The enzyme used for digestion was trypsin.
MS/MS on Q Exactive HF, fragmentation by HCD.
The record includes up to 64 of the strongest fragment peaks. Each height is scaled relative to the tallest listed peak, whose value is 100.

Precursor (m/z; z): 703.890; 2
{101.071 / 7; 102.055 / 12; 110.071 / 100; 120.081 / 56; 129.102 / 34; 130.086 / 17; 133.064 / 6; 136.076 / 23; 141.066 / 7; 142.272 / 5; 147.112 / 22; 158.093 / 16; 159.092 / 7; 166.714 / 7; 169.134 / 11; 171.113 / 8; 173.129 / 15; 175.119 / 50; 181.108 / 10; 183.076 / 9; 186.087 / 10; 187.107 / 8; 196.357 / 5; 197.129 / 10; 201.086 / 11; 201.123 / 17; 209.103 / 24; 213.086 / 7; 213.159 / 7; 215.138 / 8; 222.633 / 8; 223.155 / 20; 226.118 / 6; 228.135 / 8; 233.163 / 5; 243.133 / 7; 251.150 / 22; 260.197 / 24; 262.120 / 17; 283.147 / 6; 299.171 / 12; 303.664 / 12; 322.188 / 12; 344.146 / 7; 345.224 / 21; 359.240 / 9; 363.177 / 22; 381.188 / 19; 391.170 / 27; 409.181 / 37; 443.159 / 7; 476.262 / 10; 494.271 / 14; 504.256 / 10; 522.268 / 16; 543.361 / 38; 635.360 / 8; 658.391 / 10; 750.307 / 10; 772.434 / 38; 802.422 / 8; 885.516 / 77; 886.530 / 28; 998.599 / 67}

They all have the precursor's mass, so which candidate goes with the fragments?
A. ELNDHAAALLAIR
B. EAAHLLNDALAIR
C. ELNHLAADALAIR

B, that is, EAAHLLNDALAIR.

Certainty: almost certain
Peak labels: 110.07 [imm. H], 885.52 [y8+], 998.60 [y9+], 175.12 [y1+], 772.43 [y7+], 543.36 [y5+], 409.18 [b4+], 391.17 [b4-H2O+], 209.10 [int AH], 251.15 [int HL], 223.16 [int HL-CO], 381.19 [a4+], 158.09 [y1-NH3+], 522.27 [b5+], 494.27 [a5+], 102.06 [a1+], 322.19 [int AHL], 201.09 [b2+], 504.26 [b5-H2O+], 658.39 [y6+], 181.11 [int AH-CO], 359.24 [y3+], 183.08 [b2-H2O+], 228.14 [int LN]